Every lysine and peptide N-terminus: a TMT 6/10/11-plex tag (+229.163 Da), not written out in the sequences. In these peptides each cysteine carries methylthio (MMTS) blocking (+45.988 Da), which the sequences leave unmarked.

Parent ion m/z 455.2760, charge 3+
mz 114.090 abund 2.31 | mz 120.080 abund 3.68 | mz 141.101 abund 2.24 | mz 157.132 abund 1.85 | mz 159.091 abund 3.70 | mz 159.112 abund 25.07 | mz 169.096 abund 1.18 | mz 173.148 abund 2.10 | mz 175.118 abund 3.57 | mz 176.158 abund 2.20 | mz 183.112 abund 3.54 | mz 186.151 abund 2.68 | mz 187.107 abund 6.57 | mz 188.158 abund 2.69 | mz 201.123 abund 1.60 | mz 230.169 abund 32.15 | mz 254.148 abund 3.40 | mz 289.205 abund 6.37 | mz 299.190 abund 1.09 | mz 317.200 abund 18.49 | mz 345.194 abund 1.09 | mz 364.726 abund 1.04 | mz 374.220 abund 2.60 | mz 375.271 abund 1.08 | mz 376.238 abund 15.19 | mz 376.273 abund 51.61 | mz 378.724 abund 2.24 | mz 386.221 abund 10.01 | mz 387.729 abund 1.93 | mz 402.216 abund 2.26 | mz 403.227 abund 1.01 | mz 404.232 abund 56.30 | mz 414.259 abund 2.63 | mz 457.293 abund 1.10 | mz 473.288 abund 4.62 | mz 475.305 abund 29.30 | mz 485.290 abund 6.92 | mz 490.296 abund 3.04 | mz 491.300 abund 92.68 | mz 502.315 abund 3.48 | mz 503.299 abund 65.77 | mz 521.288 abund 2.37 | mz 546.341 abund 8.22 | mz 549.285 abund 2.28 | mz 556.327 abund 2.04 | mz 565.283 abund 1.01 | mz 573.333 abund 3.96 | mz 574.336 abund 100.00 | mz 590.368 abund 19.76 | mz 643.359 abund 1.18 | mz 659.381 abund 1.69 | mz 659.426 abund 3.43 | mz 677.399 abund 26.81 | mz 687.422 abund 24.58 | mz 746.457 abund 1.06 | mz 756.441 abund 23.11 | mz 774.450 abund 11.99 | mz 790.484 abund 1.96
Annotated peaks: 376.273 = y1, 491.300 = y2, 590.368 = y3, 677.399 = y4, 790.484 = y5, 317.200 = b1, 404.232 = b2, 503.299 = b3, 574.336 = b4, 687.422 = b5, 774.450 = b6, 473.288 = y2-H2O, 386.221 = b2-H2O, 485.290 = b3-H2O, 556.327 = b4-H2O, 756.441 = b6-H2O, 289.205 = a1, 376.238 = a2, 475.305 = a3, 546.341 = a4, 659.426 = a5, 746.457 = a6, 159.112 = int. SV-CO, 169.096 = int. SV-H2O, 183.112 = int. LS-H2O, 187.107 = int. SV, 201.123 = int. LS, 230.169 = whole tag
Candidate sequences:
* SSVALSVDK 99%
Mods: only the fixed ones; Formula: C54[13C]8H108N12[15N]2O19; Theoretical neutral mass: 1362.8124 Da; Mass error: -4.6 ppm; Backbone bonds with an ion: 8 of 8; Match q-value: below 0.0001; Species: Rattus norvegicus; Observed mass: 1362.806 Da

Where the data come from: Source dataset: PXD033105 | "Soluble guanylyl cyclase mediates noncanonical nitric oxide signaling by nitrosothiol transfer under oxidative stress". The study's record names Mus musculus and Rattus norvegicus. The protease here was trypsin. Tandem mass spectra were obtained on Q Exactive HF.